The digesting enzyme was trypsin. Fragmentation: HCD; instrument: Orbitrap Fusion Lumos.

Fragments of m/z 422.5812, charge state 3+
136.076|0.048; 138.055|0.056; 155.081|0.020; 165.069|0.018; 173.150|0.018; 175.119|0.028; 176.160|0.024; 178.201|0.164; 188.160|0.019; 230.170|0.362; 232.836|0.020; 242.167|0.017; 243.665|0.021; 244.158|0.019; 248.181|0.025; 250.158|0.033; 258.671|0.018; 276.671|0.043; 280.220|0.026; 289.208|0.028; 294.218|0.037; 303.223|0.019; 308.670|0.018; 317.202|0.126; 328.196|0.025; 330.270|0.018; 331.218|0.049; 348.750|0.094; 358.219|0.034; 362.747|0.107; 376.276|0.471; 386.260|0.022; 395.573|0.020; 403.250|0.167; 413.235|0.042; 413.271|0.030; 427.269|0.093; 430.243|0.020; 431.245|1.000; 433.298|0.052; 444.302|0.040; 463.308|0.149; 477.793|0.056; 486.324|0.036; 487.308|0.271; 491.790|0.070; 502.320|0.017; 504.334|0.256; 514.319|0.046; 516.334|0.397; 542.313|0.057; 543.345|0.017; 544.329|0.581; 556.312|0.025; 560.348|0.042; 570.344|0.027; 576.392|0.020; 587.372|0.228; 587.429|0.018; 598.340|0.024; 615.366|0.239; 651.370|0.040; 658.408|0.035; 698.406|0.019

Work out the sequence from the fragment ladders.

Neutral precursor mass: 1264.722 Da, from m/z 422.5812 at charge 3+.

y ions read from the C-terminal end; the starting point is water plus a proton (19.018):
y1 376.276: +357.258 = K(+229.16)
y2 504.334: +128.058 = Q
y3 651.370: +147.036 = M(+15.99)
Whole peptide (MH+) minus the last y ion: 614.36 = a gap, left open

b ladder, read from the N-terminal end, beginning with a proton (1.007):
b1 317.202: +316.195 = S with the terminal +229.16
b2 431.245: +114.043 = N
b3 544.329: +113.084 = L/I
b4 615.366: +71.037 = A
The gap from the last b ion to the whole peptide (MH+, less water) is 632.35, which corresponds to a gap, left open

It matches [TMT6plex]-SNIAM[Oxidation]QK[TMT6plex], which is 1264.722 Da by calculation. The steps do not tell L from I, so the letters chosen there are not shown by the ladders.

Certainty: 99%
Peak identities:
whole tag	230.170
y2-NH3++	244.158
a1	289.208
b1	317.202
y1	376.276
a2	403.250
b2-H2O	413.235
b2	431.245
y2-H2O	486.324
y2-NH3	487.308
y2	504.334
a3	516.334
b3	544.329
a4	587.372
b4-NH3	598.340
b4	615.366
y3	651.370
y4-CH4SO	658.408
b5-CH4SO	698.406